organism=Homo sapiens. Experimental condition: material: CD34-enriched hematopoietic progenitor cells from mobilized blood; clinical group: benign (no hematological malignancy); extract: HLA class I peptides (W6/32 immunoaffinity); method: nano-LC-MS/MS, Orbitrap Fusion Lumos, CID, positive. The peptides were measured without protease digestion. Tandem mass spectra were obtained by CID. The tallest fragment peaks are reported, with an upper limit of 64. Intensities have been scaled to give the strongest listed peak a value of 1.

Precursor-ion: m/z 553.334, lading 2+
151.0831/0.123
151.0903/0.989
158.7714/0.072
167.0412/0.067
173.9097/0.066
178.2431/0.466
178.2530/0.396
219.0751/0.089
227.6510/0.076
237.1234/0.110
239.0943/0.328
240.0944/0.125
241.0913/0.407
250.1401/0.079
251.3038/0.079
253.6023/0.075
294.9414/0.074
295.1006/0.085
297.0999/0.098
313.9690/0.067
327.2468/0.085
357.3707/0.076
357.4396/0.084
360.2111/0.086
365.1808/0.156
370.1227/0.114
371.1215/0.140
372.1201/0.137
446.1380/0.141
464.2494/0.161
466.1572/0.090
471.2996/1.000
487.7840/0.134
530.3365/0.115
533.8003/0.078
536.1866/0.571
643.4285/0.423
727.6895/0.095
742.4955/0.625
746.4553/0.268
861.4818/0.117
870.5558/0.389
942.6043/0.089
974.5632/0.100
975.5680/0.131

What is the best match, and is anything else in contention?
YSLRIIDLI
How sure: 0.95

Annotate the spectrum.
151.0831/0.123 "unknown"
151.0903/0.989 "unknown"
158.7714/0.072 "unknown"
167.0412/0.067 "unknown"
173.9097/0.066 "unknown"
178.2431/0.466 "unknown"
178.2530/0.396 "unknown"
219.0751/0.089 "unknown"
227.6510/0.076 "unknown"
237.1234/0.110 "unknown"
239.0943/0.328 "unknown"
240.0944/0.125 "unknown"
241.0913/0.407 "unknown"
250.1401/0.079 "unknown"
251.3038/0.079 "unknown"
253.6023/0.075 "unknown"
294.9414/0.074 "unknown"
295.1006/0.085 "unknown"
297.0999/0.098 "unknown"
313.9690/0.067 "unknown"
327.2468/0.085 "unknown"
357.3707/0.076 "unknown"
357.4396/0.084 "unknown"
360.2111/0.086 "y3"
365.1808/0.156 "unknown"
370.1227/0.114 "unknown"
371.1215/0.140 "unknown"
372.1201/0.137 "unknown"
446.1380/0.141 "unknown"
464.2494/0.161 "unknown"
466.1572/0.090 "unknown"
471.2996/1.000 "unknown"
487.7840/0.134 "b8++"
530.3365/0.115 "unknown"
533.8003/0.078 "unknown"
536.1866/0.571 "unknown"
643.4285/0.423 "unknown"
727.6895/0.095 "unknown"
742.4955/0.625 "y6"
746.4553/0.268 "b6"
861.4818/0.117 "b7"
870.5558/0.389 "unknown"
942.6043/0.089 "y8"
974.5632/0.100 "b8"
975.5680/0.131 "unknown"
Looks chimeric with: RLFLLVQAF, 2+, precursor 553.84. Ions: y2 237.1234, y3 365.1808, y4 464.2494, b5 643.4285, b7 870.5558